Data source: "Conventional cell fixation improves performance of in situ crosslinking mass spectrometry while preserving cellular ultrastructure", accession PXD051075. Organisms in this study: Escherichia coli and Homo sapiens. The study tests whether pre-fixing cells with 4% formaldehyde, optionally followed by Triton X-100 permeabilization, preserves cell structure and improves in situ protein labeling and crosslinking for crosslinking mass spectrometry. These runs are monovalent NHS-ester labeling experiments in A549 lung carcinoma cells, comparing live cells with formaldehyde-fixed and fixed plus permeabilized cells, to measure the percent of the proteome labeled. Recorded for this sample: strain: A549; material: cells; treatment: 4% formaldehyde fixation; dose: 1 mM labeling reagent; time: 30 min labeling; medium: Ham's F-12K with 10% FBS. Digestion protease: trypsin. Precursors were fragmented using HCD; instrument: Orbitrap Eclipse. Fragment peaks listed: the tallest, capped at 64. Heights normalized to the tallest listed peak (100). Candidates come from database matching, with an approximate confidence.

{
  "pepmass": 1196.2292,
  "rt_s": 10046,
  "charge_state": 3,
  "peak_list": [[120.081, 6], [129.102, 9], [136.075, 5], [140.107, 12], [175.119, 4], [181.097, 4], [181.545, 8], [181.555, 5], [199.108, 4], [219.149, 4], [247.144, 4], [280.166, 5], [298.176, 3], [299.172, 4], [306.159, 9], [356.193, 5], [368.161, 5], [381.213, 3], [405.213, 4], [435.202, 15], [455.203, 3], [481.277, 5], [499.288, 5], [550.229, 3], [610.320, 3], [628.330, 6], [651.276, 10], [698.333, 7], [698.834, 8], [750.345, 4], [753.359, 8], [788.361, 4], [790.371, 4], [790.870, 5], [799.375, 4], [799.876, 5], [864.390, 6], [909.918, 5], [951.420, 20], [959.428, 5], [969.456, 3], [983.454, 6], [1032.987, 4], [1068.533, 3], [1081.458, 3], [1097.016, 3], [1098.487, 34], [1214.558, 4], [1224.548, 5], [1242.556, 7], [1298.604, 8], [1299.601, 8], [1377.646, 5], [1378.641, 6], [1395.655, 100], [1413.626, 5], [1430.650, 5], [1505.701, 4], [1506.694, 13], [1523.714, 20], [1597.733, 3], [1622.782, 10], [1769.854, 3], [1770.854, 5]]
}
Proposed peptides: {"EGAKLEC(+57.02)GGGPWGNK(+56.03)GYFVQPTVFSNVTDEMR": "very likely"}
Mods: carbamidomethylation on C7 and propionylation on K15
Molecular formula: C158H236N42O50S2
Error: +0.0 ppm
Matched intensity: 87%
Bonds covered: 21 of 31
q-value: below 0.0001
Protein match: Aldehyde dehydrogenase 1A1 (ALDH1A1, P00352)
Protein positions: 364-395
Order not fixed by the main ion series: E1-L5, P11-W12, G13-N14, G16-Y17, T22-V23
Marked peaks:
175.119: y1 +R
306.159: y2 +M
435.202: y3 +E
550.229: y4 +D
651.276: y5 +T
750.345: y6 +V
864.390: y7 +N
951.420: y8 +S
1098.487: y9 +F
1298.604: y11 +TV
1395.655: y12 +P
698.333: y12^2
1523.714: y13 +Q
1622.782: y14 +V
1769.854: y15 +F
499.288: b5
628.330: b6 +E
788.361: b7 +C(+57.02)
959.428: b10 +GGG
1242.556: b12 +PW
1413.626: b14 +GN
1597.733: b15 +K(+56.03)
799.375: b15^2
1081.458: y9-17
1377.646: y12-18
1378.641: y12-17
1505.701: y13-18
1506.694: y13-17
753.359: y13-18^2
481.277: b5-18
610.320: b6-18
1224.548: b12-18
790.371: b15-18^2
1214.558: a12
181.097: internal PT-18
199.108: internal PT
219.149: internal FV-28
247.144: internal FV
280.166: internal PTV-18
298.176: internal PTV
299.172: internal NK(+56.03)
356.193: internal GNK(+56.03)
368.161: internal GYF
405.213: internal K(+56.03)GY
455.203: internal PWGN
120.081: imm. F
136.075: imm. Y
698.834: y12^2+i
790.870: b15-18^2+i
799.876: b15^2+i
1299.601: y11+i
1770.854: y15+i